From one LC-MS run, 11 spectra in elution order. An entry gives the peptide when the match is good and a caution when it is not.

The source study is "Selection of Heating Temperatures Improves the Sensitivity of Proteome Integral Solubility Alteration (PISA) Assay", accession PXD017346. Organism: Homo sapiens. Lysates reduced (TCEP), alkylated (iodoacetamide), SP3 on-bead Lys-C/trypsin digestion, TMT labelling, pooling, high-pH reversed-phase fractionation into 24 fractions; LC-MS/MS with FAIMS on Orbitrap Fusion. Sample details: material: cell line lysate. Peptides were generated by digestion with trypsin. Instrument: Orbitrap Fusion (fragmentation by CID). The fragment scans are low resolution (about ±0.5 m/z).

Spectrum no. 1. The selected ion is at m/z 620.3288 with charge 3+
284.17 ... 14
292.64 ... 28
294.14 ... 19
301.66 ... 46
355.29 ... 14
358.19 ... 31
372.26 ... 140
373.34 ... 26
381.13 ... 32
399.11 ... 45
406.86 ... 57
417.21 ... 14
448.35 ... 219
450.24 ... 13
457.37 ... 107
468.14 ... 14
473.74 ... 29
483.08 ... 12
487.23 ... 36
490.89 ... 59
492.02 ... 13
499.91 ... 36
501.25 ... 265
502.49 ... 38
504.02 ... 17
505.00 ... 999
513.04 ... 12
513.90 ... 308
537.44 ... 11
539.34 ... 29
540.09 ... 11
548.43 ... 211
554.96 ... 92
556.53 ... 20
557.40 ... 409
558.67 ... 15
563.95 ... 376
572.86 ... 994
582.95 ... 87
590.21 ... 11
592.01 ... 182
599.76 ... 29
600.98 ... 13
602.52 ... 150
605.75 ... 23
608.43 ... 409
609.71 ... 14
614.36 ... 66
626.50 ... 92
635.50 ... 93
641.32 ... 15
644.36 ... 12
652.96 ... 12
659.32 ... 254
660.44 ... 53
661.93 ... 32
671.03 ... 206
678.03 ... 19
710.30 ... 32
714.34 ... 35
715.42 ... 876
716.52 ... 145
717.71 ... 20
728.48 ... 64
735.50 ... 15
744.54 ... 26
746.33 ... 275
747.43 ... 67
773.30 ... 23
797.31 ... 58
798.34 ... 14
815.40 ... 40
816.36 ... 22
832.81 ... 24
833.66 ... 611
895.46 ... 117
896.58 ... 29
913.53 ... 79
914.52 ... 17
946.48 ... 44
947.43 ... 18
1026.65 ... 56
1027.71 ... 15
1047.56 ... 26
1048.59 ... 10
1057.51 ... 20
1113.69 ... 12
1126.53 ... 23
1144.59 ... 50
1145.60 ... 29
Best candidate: [TMT6plex]-SSTPLPTISSSAENT[Dehydrated]R - leaning, 75%; else [TMT6plex]-SSTPLPTISSS[Dehydrated]AENTR - doubtful, 10%; else something unlisted - doubtful, 15%
Species: Homo sapiens
Fragment assignments, assuming the first: [(372.26, "y3"), (501.25, "y4"), (659.32, "y6"), (746.33, "y7"), (946.48, "y9"), (473.74, "y9++"), (1047.56, "y10"), (1144.59, "y11"), (572.86, "y11++"), (715.42, "b5"), (913.53, "b7"), (457.37, "b7++"), (1026.65, "b8"), (513.90, "b8++"), (1113.69, "b9"), (557.40, "b9++"), (744.54, "b13++"), (815.40, "y8-H2O"), (1126.53, "y11-H2O"), (563.95, "y11-H2O++"), (487.23, "b3-H2O"), (895.46, "b7-H2O"), (505.00, "b8-H2O++"), (548.43, "b9-H2O++"), (592.01, "b10-H2O++"), (635.50, "b11-H2O++"), (671.03, "b12-H2O++"), (373.34, "y3 13C"), (660.44, "y6 13C"), (716.52, "b5 13C"), (747.43, "y7 13C"), (896.58, "b7-H2O 13C"), (914.52, "b7 13C"), (947.43, "y9 13C"), (1027.71, "b8 13C"), (1048.59, "y10 13C"), (1145.60, "y11 13C")]

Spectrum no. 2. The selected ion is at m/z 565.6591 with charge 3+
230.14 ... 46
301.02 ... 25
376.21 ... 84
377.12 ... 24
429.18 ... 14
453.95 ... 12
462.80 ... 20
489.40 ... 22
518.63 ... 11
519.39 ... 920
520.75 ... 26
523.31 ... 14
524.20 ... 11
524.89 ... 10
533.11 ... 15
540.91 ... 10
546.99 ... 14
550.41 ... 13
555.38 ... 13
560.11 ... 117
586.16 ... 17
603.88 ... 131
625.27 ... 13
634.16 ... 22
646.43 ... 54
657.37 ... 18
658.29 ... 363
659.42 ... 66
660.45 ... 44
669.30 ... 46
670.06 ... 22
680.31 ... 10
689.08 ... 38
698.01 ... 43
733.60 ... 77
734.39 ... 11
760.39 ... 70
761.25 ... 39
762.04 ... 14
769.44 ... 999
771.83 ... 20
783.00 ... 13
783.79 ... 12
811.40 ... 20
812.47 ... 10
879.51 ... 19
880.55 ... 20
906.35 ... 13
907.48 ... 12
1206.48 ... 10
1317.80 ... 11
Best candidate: no confident match

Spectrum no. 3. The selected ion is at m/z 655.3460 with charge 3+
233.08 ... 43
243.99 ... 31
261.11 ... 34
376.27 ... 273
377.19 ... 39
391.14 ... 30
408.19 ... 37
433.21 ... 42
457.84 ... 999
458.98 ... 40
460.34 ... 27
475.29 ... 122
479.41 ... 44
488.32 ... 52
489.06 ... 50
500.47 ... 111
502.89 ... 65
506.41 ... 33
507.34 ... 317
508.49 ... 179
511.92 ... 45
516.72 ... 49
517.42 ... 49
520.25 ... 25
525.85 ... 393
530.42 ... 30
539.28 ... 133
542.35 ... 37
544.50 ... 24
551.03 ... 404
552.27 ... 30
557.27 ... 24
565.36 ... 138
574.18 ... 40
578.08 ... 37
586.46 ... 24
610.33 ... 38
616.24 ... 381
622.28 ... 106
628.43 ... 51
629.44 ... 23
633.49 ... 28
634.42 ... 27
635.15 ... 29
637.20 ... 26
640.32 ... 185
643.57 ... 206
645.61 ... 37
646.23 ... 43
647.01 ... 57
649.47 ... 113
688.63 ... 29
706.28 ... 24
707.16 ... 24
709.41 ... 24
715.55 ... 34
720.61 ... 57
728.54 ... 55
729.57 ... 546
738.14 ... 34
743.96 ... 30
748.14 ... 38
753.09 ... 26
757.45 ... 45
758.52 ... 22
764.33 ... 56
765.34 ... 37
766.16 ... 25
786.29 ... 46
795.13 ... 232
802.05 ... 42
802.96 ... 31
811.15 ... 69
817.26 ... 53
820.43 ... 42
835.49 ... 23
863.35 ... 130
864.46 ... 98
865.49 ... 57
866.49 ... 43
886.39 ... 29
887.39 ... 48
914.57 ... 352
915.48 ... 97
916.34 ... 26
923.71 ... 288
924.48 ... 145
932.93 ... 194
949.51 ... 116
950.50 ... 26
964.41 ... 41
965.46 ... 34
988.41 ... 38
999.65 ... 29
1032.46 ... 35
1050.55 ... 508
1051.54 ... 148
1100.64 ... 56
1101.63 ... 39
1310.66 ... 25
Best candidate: [TMT6plex]-FLDTNETPYFMK[TMT6plex] - confident, 99%
Mods: a TMT 6/10/11-plex tag on the N-terminus and a TMT 6/10/11-plex tag on K12
Monoisotopic mass: 1963.0167 Da
Bonds covered: 6 of 11
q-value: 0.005
Species: Homo sapiens
Specificity: one end was not made by the enzyme
Fragment assignments: [(376.27, "y1"), (507.34, "y2"), (914.57, "y5"), (457.84, "y5++"), (820.43, "b5"), (949.51, "b6"), (475.29, "b6++"), (1050.55, "b7"), (525.85, "b7++"), (1310.66, "b9"), (729.57, "b10++"), (795.13, "b11++"), (565.36, "b8-H2O++"), (649.47, "precursor-H2O+++"), (915.48, "y5 13C"), (950.50, "b6 13C"), (1051.54, "b7 13C")]

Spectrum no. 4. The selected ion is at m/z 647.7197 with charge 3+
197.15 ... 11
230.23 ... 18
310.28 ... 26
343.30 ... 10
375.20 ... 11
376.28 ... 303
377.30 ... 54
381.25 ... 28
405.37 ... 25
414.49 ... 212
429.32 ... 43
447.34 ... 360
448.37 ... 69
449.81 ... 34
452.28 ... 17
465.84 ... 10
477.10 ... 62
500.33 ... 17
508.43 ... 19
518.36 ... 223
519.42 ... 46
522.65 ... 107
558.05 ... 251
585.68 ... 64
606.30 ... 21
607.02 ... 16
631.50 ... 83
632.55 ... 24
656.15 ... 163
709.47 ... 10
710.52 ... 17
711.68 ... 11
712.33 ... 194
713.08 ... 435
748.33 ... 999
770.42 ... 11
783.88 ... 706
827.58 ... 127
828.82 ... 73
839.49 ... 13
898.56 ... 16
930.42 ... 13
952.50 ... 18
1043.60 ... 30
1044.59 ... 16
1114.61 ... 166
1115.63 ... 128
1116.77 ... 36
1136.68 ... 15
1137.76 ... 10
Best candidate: [TMT6plex]-PIGLC[Carbamidomethyl]C[Carbamidomethyl]IAPVLAAK[TMT6plex] - confident, 99%
Mods: a TMT 6/10/11-plex tag on the N-terminus, carbamidomethylation on C5, carbamidomethylation on C6 and a TMT 6/10/11-plex tag on K14
Monoisotopic mass: 1940.1357 Da
Bonds covered: 8 of 13
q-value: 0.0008
Species: Homo sapiens
Fragment assignments: [(376.28, "y1"), (447.34, "y2"), (518.36, "y3"), (631.50, "y4"), (827.58, "y6"), (414.49, "y6++"), (898.56, "y7"), (449.81, "y7++"), (770.42, "b5"), (1043.60, "b7"), (522.65, "b7++"), (1114.61, "b8"), (558.05, "b8++"), (606.30, "b9++"), (656.15, "b10++"), (712.33, "b11++"), (748.33, "b12++"), (783.88, "b13++"), (429.32, "y2-H2O"), (377.30, "y1 13C"), (448.37, "y2 13C"), (519.42, "y3 13C"), (632.55, "y4 13C"), (1044.59, "b7 13C"), (1115.63, "b8 13C")]

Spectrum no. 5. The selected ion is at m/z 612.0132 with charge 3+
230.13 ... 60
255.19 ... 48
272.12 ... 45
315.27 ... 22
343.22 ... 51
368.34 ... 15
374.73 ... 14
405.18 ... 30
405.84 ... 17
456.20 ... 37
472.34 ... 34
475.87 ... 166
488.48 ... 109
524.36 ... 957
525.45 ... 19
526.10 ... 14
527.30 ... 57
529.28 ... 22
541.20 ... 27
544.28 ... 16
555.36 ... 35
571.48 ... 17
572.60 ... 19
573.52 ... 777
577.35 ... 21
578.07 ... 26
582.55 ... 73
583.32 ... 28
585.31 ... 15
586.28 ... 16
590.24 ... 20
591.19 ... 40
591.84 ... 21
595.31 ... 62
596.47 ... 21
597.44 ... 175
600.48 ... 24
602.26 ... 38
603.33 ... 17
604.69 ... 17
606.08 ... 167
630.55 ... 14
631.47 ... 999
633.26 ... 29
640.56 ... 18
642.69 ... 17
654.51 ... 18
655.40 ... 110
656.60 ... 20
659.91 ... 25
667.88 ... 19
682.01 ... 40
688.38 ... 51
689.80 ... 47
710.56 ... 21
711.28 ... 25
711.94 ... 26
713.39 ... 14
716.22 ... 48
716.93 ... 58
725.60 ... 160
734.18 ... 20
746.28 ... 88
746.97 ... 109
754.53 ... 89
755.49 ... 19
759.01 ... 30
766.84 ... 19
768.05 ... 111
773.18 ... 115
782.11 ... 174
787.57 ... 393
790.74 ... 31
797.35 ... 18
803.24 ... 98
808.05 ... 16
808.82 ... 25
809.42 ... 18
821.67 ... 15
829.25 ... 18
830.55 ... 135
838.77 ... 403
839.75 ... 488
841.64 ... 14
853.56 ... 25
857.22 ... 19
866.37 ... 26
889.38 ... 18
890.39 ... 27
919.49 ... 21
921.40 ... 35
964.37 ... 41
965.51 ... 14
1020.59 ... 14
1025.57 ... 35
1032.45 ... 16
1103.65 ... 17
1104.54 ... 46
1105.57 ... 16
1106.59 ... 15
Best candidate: unknown

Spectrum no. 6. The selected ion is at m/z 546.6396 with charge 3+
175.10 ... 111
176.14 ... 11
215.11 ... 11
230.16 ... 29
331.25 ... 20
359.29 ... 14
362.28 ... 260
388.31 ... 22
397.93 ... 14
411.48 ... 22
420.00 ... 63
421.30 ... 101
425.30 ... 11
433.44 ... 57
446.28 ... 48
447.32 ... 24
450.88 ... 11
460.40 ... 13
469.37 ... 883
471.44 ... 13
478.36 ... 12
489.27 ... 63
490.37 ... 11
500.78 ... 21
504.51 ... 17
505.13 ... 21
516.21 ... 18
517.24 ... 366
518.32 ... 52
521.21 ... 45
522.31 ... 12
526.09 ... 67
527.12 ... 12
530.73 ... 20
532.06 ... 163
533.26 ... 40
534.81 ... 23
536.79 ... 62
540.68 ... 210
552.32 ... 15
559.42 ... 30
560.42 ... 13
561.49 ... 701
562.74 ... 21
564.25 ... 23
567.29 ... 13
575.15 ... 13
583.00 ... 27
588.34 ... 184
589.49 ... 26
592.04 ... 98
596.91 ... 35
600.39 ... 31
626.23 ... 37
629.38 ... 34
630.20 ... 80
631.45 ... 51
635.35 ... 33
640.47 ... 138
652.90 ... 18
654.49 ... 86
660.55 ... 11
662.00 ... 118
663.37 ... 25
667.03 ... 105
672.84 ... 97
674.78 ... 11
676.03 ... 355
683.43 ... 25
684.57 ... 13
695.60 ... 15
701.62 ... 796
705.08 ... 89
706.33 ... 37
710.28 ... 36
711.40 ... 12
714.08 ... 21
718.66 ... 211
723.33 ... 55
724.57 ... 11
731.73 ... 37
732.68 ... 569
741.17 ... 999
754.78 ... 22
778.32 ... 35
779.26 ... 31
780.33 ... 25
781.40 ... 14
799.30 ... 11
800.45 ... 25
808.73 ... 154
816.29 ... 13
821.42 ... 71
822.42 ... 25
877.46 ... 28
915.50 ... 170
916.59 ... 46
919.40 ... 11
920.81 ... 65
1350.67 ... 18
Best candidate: unassigned

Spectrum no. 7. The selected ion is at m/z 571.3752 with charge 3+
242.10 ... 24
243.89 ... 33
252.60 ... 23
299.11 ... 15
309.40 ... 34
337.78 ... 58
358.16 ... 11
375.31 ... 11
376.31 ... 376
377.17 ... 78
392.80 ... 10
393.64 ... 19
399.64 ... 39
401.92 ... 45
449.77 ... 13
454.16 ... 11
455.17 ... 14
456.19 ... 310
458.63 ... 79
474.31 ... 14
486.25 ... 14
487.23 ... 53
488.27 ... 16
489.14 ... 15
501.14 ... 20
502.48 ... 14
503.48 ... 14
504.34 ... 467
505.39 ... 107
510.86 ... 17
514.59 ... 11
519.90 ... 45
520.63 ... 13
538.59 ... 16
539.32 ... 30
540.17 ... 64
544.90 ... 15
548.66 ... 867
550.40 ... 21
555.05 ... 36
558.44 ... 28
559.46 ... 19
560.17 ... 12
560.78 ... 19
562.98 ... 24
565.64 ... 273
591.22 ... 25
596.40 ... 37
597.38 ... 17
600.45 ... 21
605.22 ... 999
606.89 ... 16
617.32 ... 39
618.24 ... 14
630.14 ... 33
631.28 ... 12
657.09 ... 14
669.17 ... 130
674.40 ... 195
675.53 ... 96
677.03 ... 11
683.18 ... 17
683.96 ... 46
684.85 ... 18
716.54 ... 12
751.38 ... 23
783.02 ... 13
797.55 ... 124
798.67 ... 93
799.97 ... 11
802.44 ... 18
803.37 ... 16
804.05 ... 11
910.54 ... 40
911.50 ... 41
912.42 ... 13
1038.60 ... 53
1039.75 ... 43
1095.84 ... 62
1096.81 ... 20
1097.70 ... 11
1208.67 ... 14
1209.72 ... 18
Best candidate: [TMT6plex]-LLVLELQGLQK[TMT6plex] - confident, 99%
Mods: a TMT 6/10/11-plex tag on the N-terminus and a TMT 6/10/11-plex tag on K11
Monoisotopic mass: 1711.1013 Da
Bonds covered: 6 of 10
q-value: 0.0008
Species: Homo sapiens
Specificity: one end was not made by the enzyme
Fragment assignments: [(376.31, "y1"), (504.34, "y2"), (617.32, "y3"), (309.40, "y3++"), (674.40, "y4"), (337.78, "y4++"), (401.92, "y5++"), (458.63, "y6++"), (797.55, "b5"), (910.54, "b6"), (1038.60, "b7"), (519.90, "b7++"), (1095.84, "b8"), (548.66, "b8++"), (605.22, "b9++"), (669.17, "b10++"), (487.23, "y2-NH3"), (600.45, "y3-NH3"), (539.32, "b8-H2O++"), (456.19, "b2 or b6++"), (565.64, "precursor-H2O+++"), (377.17, "y1 13C"), (488.27, "y2-NH3 13C"), (505.39, "y2 13C"), (618.24, "y3 13C"), (675.53, "y4 13C"), (1039.75, "b7 13C"), (1096.81, "b8 13C")]

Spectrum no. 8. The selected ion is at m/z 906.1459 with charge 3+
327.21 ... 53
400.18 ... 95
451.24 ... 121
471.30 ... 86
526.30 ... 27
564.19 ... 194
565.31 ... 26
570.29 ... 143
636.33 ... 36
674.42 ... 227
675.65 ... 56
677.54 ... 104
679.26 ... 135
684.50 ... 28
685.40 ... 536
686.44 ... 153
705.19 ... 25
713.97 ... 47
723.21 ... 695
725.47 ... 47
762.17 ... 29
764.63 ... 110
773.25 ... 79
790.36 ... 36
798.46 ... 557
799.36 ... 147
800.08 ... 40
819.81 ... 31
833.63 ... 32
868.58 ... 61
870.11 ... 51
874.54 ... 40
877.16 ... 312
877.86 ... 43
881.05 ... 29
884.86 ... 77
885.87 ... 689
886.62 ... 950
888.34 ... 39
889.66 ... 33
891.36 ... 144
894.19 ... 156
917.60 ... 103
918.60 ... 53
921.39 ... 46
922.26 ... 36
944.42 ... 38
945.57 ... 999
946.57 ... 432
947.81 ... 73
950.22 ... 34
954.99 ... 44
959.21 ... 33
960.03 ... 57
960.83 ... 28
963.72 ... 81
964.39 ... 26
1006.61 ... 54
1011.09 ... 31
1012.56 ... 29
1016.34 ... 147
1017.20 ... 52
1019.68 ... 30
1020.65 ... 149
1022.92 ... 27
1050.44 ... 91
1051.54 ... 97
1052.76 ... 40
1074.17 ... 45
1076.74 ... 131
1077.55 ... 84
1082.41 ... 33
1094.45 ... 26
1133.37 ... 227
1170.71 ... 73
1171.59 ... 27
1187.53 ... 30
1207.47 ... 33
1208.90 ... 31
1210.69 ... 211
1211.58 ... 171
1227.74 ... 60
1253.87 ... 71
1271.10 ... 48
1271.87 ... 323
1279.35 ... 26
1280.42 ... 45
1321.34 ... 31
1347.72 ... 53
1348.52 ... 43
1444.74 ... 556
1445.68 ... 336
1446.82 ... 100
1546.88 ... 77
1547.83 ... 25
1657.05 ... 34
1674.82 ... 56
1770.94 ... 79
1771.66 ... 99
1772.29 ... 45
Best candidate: [TMT6plex]-AVAVDLFPQTPHC[Carbamidomethyl]EMLILFER with an M+1 precursor - confident, 99%
Mods: a TMT 6/10/11-plex tag on the N-terminus and carbamidomethylation on C13
Monoisotopic mass: 2714.4127 Da
Bonds covered: 16 of 20
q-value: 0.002
Species: Homo sapiens
Fragment assignments: [(451.24, "y3"), (564.19, "y4"), (677.54, "y5"), (790.36, "y6"), (921.39, "y7"), (1050.44, "y8"), (1210.69, "y9"), (1347.72, "y10"), (674.42, "y10++"), (1444.74, "y11"), (723.21, "y11++"), (1770.94, "y14"), (885.87, "y14++"), (1016.34, "y16++"), (400.18, "b2"), (471.30, "b3"), (570.29, "b4"), (685.40, "b5"), (798.46, "b6"), (945.57, "b7"), (1170.71, "b9"), (636.33, "b10++"), (833.63, "b13++"), (963.72, "b15++"), (1076.74, "b17++"), (1133.37, "b18++"), (764.63, "y12-H2O++"), (877.16, "y14-H2O++"), (917.60, "a7"), (565.31, "y4 13C"), (686.44, "b5 13C"), (799.36, "b6 13C"), (946.57, "b7 13C"), (1171.59, "b9 13C"), (1211.58, "y9 13C"), (1348.52, "y10 13C"), (1445.68, "y11 13C")]

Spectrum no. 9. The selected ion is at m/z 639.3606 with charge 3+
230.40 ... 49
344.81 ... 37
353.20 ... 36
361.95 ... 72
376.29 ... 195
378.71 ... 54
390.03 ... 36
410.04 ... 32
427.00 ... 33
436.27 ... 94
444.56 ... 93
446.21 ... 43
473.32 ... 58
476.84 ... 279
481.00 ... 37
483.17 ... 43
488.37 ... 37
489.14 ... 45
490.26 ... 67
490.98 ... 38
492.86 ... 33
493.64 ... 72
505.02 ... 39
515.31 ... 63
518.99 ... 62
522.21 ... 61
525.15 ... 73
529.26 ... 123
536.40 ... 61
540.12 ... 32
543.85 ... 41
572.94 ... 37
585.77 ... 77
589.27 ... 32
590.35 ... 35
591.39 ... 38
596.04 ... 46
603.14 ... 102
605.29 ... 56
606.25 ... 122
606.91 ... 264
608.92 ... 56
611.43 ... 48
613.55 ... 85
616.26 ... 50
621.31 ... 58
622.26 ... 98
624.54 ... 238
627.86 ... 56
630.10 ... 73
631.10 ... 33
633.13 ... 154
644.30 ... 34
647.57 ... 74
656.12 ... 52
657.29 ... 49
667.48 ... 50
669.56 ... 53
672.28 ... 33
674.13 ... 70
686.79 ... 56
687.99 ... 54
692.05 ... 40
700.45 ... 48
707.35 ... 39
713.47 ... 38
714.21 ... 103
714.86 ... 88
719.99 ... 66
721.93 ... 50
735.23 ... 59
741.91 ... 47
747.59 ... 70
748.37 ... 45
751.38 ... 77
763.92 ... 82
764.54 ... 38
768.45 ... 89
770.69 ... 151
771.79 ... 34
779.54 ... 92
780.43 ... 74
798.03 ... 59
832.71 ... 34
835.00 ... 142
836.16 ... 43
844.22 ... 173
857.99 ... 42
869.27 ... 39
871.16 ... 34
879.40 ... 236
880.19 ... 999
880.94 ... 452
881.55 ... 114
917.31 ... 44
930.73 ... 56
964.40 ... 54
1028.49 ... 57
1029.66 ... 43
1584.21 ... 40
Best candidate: no confident match

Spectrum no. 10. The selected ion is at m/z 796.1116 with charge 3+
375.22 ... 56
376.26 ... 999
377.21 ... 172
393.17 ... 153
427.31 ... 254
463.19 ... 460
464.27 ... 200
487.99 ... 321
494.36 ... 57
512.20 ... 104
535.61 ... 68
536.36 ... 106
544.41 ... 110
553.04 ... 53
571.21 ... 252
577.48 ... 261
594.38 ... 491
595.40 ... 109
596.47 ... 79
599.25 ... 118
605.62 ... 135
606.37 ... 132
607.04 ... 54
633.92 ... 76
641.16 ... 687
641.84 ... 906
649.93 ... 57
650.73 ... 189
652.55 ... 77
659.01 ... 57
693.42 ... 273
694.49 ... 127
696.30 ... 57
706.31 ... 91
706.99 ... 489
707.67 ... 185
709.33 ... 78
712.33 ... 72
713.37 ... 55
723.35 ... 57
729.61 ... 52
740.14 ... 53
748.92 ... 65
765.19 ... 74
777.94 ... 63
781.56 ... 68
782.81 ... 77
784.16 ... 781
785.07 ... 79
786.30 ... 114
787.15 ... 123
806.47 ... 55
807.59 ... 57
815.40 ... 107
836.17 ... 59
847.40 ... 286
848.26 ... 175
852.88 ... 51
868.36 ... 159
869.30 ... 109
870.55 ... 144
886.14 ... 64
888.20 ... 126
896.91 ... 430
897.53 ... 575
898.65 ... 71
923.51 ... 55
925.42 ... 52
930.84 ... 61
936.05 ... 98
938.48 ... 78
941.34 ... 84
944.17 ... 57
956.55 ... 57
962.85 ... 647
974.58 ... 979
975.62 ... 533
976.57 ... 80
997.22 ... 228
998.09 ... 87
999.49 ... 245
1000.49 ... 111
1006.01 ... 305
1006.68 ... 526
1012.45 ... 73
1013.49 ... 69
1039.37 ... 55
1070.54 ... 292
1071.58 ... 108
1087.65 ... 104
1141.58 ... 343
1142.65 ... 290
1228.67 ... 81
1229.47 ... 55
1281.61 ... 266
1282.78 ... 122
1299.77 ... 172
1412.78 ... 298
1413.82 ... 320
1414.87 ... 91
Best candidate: [TMT6plex]-YAIC[Trioxidation]SALAASALPALVMSK[TMT6plex] - fairly confident, 85%; else something unlisted - doubtful, 15%
Mods: a TMT 6/10/11-plex tag on the N-terminus, trioxidation on C4 and a TMT 6/10/11-plex tag on K19
Monoisotopic mass: 2385.3053 Da
Bonds covered: 14 of 18
Species: Homo sapiens
Fragment assignments: [(376.26, "y1"), (463.19, "y2"), (594.38, "y3"), (693.42, "y4"), (806.47, "y5"), (974.58, "y7"), (487.99, "y7++"), (1087.65, "y8"), (544.41, "y8++"), (659.01, "y11++"), (393.17, "b1"), (577.48, "b3"), (815.40, "b5"), (999.49, "b7"), (1070.54, "b8"), (1141.58, "b9"), (1228.67, "b10"), (1412.78, "b12"), (706.99, "b12++"), (847.40, "b15++"), (896.91, "b16++"), (962.85, "b17++"), (1006.01, "b18++"), (956.55, "y7-H2O"), (649.93, "y11-H2O++"), (868.36, "b6-H2O"), (1281.61, "b11-H2O"), (888.20, "b16-H2O++"), (1299.77, "y11-NH3 or b11"), (377.21, "y1 13C"), (595.40, "y3 13C"), (869.30, "b6-H2O 13C"), (975.62, "y7 13C"), (1000.49, "b7 13C"), (1071.58, "b8 13C"), (1142.65, "b9 13C"), (1282.78, "b11-H2O 13C"), (1413.82, "b12 13C")]

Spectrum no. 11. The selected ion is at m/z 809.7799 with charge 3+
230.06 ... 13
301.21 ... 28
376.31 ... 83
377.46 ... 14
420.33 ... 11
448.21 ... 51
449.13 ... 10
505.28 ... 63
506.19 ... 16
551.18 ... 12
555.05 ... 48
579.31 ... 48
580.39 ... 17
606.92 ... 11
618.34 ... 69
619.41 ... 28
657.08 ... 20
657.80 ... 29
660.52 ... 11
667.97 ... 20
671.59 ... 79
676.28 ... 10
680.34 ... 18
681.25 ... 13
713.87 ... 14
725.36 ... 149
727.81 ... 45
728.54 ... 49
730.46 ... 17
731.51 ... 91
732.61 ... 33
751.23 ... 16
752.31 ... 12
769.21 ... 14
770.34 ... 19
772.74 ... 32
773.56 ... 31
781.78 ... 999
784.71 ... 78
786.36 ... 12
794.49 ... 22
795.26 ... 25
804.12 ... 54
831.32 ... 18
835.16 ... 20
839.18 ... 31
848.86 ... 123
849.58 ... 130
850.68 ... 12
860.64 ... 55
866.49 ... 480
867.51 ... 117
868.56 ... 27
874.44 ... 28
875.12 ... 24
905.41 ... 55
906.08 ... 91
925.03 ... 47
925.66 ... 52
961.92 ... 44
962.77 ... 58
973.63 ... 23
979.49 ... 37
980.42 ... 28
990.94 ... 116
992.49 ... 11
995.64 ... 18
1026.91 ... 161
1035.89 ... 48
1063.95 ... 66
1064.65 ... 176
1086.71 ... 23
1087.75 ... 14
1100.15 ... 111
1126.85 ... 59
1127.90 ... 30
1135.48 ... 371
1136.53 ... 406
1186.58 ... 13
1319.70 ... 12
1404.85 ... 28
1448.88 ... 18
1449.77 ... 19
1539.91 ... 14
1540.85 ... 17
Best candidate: [TMT6plex]-AFMTADLPNELIELLEK[TMT6plex] with a sodium ion in place of a proton (+21.982 Da) (unlocalised) - fairly confident, 90%
Fragment assignments: [(376.31, "y1"), (505.28, "y2"), (618.34, "y3"), (731.51, "y4"), (860.64, "y5"), (973.63, "y6"), (1086.71, "y7"), (1448.88, "y10"), (725.36, "y10++"), (781.78, "y11++"), (839.18, "y12++"), (874.44, "y13++"), (925.03, "y14++"), (990.94, "y15++"), (1063.95, "y16++"), (301.21, "b1"), (448.21, "b2"), (579.31, "b3"), (866.49, "b6"), (979.49, "b7"), (727.81, "b11++"), (848.86, "b13++"), (905.41, "b14++"), (1026.91, "b16++"), (377.46, "y1 13C"), (449.13, "b2 13C"), (506.19, "y2 13C"), (580.39, "b3 13C"), (732.61, "y4 13C"), (867.51, "b6 13C"), (980.42, "b7 13C"), (1087.75, "y7 13C"), (1449.77, "y10 13C")]